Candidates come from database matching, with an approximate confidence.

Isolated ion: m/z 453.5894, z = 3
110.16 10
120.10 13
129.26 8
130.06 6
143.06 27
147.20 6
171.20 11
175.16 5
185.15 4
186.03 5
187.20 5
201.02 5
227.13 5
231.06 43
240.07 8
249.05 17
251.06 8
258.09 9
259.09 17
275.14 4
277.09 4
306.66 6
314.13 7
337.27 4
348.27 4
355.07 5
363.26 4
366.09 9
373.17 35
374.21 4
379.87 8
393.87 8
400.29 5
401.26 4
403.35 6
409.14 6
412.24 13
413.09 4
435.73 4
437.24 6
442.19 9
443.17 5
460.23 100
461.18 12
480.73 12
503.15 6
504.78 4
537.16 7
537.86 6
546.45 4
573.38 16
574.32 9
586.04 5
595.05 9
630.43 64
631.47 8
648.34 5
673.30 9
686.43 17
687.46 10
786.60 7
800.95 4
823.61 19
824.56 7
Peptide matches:
1) VADIHHLIPTSR [99%]
Modifications: none | Molecular formula: C60H99N19O17 | Calculated mass: 1357.7466 Da | Backbone bonds with an ion: 9 of 11 | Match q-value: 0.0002 | Observed mass: 1357.746 Da
Fragment assignments:
- 175.16: y1
- 363.26: y3
- 460.23: y4
- 231.06: y4(2+)
- 573.38: y5
- 686.43: y6
- 823.61: y7
- 412.24: y7(2+)
- 480.73: y8(2+)
- 595.05: y10(2+)
- 630.43: y11(2+)
- 171.20: b2
- 673.30: b6
- 337.27: b6(2+)
- 786.60: b7
- 393.87: b7(2+)
- 442.19: y4-H2O
- 143.06: a2
- 258.09: a3
- 110.16: immonium H
- 461.18: y4 M+1
- 687.46: y6 M+1
- 824.56: y7 M+1

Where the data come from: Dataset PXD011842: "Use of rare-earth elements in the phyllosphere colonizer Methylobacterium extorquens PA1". The sample was obtained from Methylorubrum extorquens PA1. Digestion enzyme: trypsin. The instrument was Orbitrap Fusion, and the fragmentation method was HCD. Low-resolution MS/MS; allow 0.5 m/z on fragment masses.